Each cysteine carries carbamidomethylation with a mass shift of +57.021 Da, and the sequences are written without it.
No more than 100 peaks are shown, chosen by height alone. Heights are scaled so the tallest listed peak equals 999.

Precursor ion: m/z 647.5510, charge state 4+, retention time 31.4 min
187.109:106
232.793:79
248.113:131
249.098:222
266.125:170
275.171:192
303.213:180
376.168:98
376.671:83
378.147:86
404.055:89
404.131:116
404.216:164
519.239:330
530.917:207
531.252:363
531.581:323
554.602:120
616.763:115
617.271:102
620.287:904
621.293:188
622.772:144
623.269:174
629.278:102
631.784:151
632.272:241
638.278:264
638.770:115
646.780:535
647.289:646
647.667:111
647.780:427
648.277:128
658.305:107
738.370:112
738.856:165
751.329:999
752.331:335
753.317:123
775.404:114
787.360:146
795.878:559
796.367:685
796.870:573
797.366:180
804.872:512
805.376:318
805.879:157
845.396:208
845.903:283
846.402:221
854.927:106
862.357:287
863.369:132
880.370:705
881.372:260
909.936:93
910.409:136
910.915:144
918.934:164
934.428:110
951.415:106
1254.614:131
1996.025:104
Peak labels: 275.171 = y3 +GAK, 404.216 = y4 +E, 519.239 = y5 +D, 620.287 = y6 +T, 751.329 = y7 +M, 376.168 = y7(2+), 880.370 = y8 +E, 266.125 = b2 +QH, 804.872 = b14(2+), 918.934 = b16(2+) +VE, 862.357 = y8-H2O, 248.113 = b2-H2O, 249.098 = b2-NH3, 934.428 = b8-NH3, 738.856 = b13-NH3(2+), 795.878 = b14-H2O(2+), 796.367 = b14-NH3(2+), 845.903 = b15-NH3(2+), 909.936 = b16-H2O(2+), 376.671 = y7(2+) isotope, 621.293 = y6 isotope, 752.331 = y7 isotope, 796.870 = b14-NH3(2+) isotope, 797.366 = b14-NH3(2+) 2nd isotope, 805.376 = b14(2+) isotope, 805.879 = b14(2+) 2nd isotope, 846.402 = b15-NH3(2+) isotope, 881.372 = y8 isotope
Call: QHEAEKEVKVEGEDVEMTDEGAK
Match confidence: 90%
Lower-ranked matches: none
Modifications: none
Formula: C106H171N29O44S
Share of listed intensity explained: 58%
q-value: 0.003
Protein match: Cell division control protein 48 (CDC48, P25694)
Taxon: Saccharomyces cerevisiae
Neutral mass: 2586.175 Da
Order not shown by the fragments: Q1-H2, E3-D14, G21-K23

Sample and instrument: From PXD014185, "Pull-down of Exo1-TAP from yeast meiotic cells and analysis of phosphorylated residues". Species: Saccharomyces cerevisiae. Digestion of the proteins employed trypsin. Fragmentation was carried out by HCD, with Q Exactive HF-X as the instrument.